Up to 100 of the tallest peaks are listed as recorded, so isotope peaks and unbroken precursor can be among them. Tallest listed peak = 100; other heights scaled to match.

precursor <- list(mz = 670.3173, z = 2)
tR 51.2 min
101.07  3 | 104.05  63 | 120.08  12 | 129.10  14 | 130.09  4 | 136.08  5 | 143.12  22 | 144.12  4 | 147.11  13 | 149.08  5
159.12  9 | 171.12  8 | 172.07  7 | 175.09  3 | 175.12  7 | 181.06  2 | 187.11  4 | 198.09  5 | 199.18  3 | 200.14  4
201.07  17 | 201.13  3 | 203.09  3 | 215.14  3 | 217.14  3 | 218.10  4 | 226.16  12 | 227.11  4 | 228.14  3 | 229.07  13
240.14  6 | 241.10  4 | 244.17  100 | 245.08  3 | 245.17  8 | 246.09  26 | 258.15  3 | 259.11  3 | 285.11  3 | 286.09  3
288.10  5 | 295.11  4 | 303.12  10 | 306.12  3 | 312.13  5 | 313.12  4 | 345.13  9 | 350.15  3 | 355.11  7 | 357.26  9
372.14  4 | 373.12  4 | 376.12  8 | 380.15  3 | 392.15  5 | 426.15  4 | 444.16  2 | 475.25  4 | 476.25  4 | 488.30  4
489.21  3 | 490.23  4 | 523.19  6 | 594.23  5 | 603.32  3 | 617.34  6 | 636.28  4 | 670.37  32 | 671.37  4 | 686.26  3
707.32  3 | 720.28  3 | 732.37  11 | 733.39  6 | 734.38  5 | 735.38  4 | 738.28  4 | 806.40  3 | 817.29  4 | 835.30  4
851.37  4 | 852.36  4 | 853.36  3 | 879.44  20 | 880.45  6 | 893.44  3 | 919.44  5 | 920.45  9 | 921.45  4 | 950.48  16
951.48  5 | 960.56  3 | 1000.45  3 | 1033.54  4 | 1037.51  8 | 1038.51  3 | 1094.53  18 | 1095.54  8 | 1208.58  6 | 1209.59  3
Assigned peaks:
ion	m/z
y2	244.17
imm M	104.05
b2	246.09
y7	879.44
y10	1094.53
y8	950.48
y1-H2O	129.10
b2-NH3	229.07
y1	147.11
imm F	120.08
y2-H2O	226.16
y6	732.37
b3	303.12
y3	357.26
y2 13C	245.17
y10 13C	1095.54
y9	1037.51
internal-DEM	376.12
internal-NG	172.07
y7 13C	880.45
y11	1208.58
internal-FDEM	523.19
y5	617.34
y8 13C	951.48
internal-FDE	392.15
y1-NH3	130.09
b8-NH3	835.30
a2	218.10
y4	488.30
internal-NGS-H2O	241.10
b4-H2O	372.14
b4-NH3	373.12
b3-H2O	285.11
internal-DEMI	489.21
internal-NGS	259.11
internal-DE	245.08
y9 13C	1038.51
b3-NH3	286.09
b5-NH3	444.16
Sequence: MNGSAFDEMIPK
ID confidence: 99%
Mods: none
Molecular formula: C57H90N14O19S2
Precursor error: +18.8 ppm
Intensity explained: 59%
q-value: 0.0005
Protein's organism: Brochothrix thermosphacta
Measured neutral mass: 1338.620 Da
Order not fixed by the main ion series: none

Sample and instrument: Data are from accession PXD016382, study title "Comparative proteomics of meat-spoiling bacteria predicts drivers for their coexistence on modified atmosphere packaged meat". Sample details: material: bacterial cells; medium: meat simulation medium; time: exponential growth phase. The proteins had been digested by trypsin. MS/MS on Q Exactive HF-X, fragmentation by HCD.